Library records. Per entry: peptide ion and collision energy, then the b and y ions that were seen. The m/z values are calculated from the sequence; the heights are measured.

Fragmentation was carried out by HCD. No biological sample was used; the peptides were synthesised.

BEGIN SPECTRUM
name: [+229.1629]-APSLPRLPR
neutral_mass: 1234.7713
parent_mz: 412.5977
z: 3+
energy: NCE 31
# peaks
• 175.119 <14> = y1
• 272.172 <10> = y2
• 301.207 <28> = b1
• 319.708 <8> = y5++
• 376.250 <3> = y6++
• 385.256 <15> = y3
• 398.260 <3> = b2
• 419.767 <2> = y7++
• 426.269 <17> = b6++
• 468.293 <59> = y8++
• 482.811 <5> = b7++
• 485.292 <100> = b3
• 598.376 <29> = b4
• 638.410 <9> = y5
• 751.494 <1> = y6
• 838.526 <2> = y7
• 935.578 <3> = y8
END SPECTRUM

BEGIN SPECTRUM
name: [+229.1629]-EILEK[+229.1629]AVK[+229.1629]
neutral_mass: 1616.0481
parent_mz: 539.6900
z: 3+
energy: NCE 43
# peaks
• 359.213 <100> = b1
• 376.276 <79> = y1
• 452.323 <25> = y4++
• 472.297 <47> = b2
• 475.344 <39> = y2
• 516.845 <15> = y5++
• 536.344 <22> = b5++
• 546.381 <51> = y3
• 571.863 <31> = b6++
• 573.387 <34> = y6++
• 585.381 <35> = b3
• 621.397 <17> = b7++
• 629.929 <29> = y7++
• 714.424 <37> = b4
• 903.639 <3> = y4
• 1032.682 <4> = y5
END SPECTRUM

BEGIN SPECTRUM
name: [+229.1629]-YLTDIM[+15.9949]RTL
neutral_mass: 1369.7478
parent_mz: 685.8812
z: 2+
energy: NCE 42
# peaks
• 132.102 <3> = y1
• 233.150 <11> = y2
• 389.251 <10> = y3
• 393.234 <45> = b1
• 506.318 <23> = b2
• 536.286 <1> = y4
• 569.810 <1> = b7++
• 607.365 <12> = b3
• 649.370 <3> = y5
• 722.392 <100> = b4
• 835.476 <17> = b5
END SPECTRUM

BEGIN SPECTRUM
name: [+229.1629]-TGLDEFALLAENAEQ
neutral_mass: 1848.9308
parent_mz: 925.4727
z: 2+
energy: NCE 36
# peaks
• 147.076 <25> = y1
• 276.119 <5> = y2
• 331.218 <4> = b1
• 347.156 <1> = y3
• 388.239 <4> = b2
• 501.323 <7> = b3
• 616.350 <31> = b4
• 745.393 <39> = b5
• 892.461 <38> = b6
• 963.498 <100> = b7
• 1076.583 <69> = b8
• 1189.667 <24> = b9
• 1260.704 <10> = b10
• 1389.746 <3> = b11
• 1503.789 <2> = b12
• 1574.826 <1> = b13
END SPECTRUM

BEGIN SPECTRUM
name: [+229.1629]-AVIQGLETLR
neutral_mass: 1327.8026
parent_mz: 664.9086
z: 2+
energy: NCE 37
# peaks
• 175.119 <100> = y1
• 288.203 <10> = y2
• 301.207 <68> = b1
• 389.251 <32> = y3
• 400.276 <70> = b2
• 513.360 <46> = b3
• 518.293 <4> = y4
• 631.377 <6> = y5
• 641.418 <36> = b4
• 688.399 <25> = y6
• 698.440 <65> = b5
• 811.524 <33> = b6
• 816.457 <27> = y7
• 929.541 <44> = y8
• 940.567 <40> = b7
• 1028.610 <40> = y9
• 1041.614 <27> = b8
END SPECTRUM

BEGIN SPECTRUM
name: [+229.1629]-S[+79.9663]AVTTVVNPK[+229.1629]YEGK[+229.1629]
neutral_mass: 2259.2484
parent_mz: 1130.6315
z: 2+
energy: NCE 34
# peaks
• 376.276 <23> = y1
• 397.169 <43> = b1
• 433.297 <82> = y2
• 468.206 <7> = b2
• 562.340 <33> = y3
• 567.274 <57> = b3
• 647.382 <19> = y7++
• 696.916 <21> = y8++
• 725.403 <40> = y4
• 746.450 <7> = y9++
• 796.974 <11> = y10++
• 847.498 <30> = y11++
• 868.438 <13> = b6
• 897.032 <5> = y12++
• 914.487 <8> = b12++
• 932.551 <32> = y13++
• 967.506 <27> = b7
• 1179.714 <100> = y6
• 1293.757 <59> = y7
• 1392.825 <31> = y8
• 1491.894 <7> = y9
• 1592.941 <7> = y10
• 1693.989 <10> = y11
END SPECTRUM

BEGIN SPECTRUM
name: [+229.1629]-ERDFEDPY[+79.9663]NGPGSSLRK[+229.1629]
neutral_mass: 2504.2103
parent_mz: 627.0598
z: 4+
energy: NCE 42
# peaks
• 258.161 <2> = b2++
• 315.674 <22> = b3++
• 359.213 <2> = b1
• 366.750 <1> = y4++
• 376.276 <10> = y1
• 389.208 <3> = b4++
• 410.266 <2> = y5++
• 438.777 <2> = y6++
• 453.730 <20> = b5++
• 463.236 <1> = y10+++
• 487.303 <8> = y7++
• 495.587 <4> = y11+++
• 511.243 <100> = b6++
• 515.814 <9> = y8++
• 559.769 <3> = b7++
• 572.835 <10> = y9++
• 630.341 <1> = b3
• 681.284 <1> = b8++
• 738.306 <1> = b9++
• 742.877 <20> = y11++
• 766.816 <2> = b10++
• 906.452 <2> = b5
• 973.599 <1> = y7
• 1021.479 <4> = b6
• 1144.664 <1> = y9
END SPECTRUM

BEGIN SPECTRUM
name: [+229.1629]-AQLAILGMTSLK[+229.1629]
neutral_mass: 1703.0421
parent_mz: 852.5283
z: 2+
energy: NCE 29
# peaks
• 301.207 <29> = b1
• 376.276 <46> = y1
• 429.266 <47> = b2
• 489.360 <17> = y2
• 542.350 <49> = b3
• 576.392 <26> = y3
• 613.387 <79> = b4
• 677.440 <29> = y4
• 726.471 <83> = b5
• 808.480 <19> = y5
• 839.555 <68> = b6
• 865.501 <100> = y6
• 896.577 <24> = b7
• 978.586 <79> = y7
• 1027.617 <17> = b8
• 1091.670 <44> = y8
• 1128.665 <15> = b9
• 1162.707 <51> = y9
• 1215.697 <9> = b10
• 1275.791 <23> = y10
• 1328.781 <8> = b11
• 1403.849 <19> = y11
END SPECTRUM

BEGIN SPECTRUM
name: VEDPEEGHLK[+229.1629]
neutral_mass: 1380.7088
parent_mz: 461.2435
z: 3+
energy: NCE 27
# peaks
• 229.118 <23> = b2
• 313.713 <3> = y3++
• 342.224 <4> = y4++
• 344.145 <7> = b3
• 376.276 <12> = y1
• 406.745 <6> = y5++
• 471.266 <5> = y6++
• 489.360 <10> = y2
• 519.793 <100> = y7++
• 577.306 <80> = y8++
• 626.419 <4> = y3
• 641.827 <34> = y9++
• 683.440 <5> = y4
• 812.483 <3> = y5
END SPECTRUM

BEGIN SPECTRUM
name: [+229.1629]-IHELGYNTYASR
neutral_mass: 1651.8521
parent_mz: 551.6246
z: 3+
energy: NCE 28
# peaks
• 175.119 <5> = y1
• 240.660 <18> = b2++
• 262.151 <4> = y2
• 299.153 <2> = y5++
• 305.182 <100> = b3++
• 333.188 <21> = y3
• 343.254 <11> = b1
• 356.175 <2> = y6++
• 361.724 <51> = b4++
• 390.234 <96> = b5++
• 471.766 <19> = b6++
• 480.313 <34> = b2
• 496.251 <36> = y4
• 522.759 <4> = y9++
• 528.787 <36> = b7++
• 579.311 <13> = b8++
• 597.299 <44> = y5
• 609.356 <47> = b3
• 711.342 <63> = y6
• 722.440 <13> = b4
• 779.461 <26> = b5
• 874.405 <17> = y7
• 931.427 <65> = y8
• 942.525 <9> = b6
• 1044.511 <12> = y9
• 1173.553 <3> = y10
END SPECTRUM

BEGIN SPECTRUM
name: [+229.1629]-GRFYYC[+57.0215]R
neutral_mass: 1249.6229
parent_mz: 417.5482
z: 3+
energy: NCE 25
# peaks
• 175.119 <35> = y1
• 222.150 <55> = b2++
• 249.610 <9> = y3++
• 287.192 <2> = b1
• 295.684 <7> = b3++
• 331.142 <6> = y4++
• 335.150 <35> = y2
• 377.216 <14> = b4++
• 404.676 <4> = y5++
• 443.293 <1> = b2
• 458.748 <42> = b5++
• 482.727 <2> = y6++
• 498.213 <100> = y3
• 538.763 <45> = b6++
• 661.276 <38> = y4
• 808.345 <26> = y5
END SPECTRUM

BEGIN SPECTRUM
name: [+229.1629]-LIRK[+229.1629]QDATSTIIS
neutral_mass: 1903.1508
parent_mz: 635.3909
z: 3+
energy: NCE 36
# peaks
• 106.050 <5> = y1
• 219.134 <19> = y2
• 343.254 <1> = b1
• 549.382 <2> = b5++
• 606.895 <30> = b6++
• 642.414 <2> = b7++
• 692.937 <5> = b8++
• 736.453 <22> = b9++
• 786.977 <100> = b10++
• 843.519 <39> = b11++
• 900.061 <2> = b12++
END SPECTRUM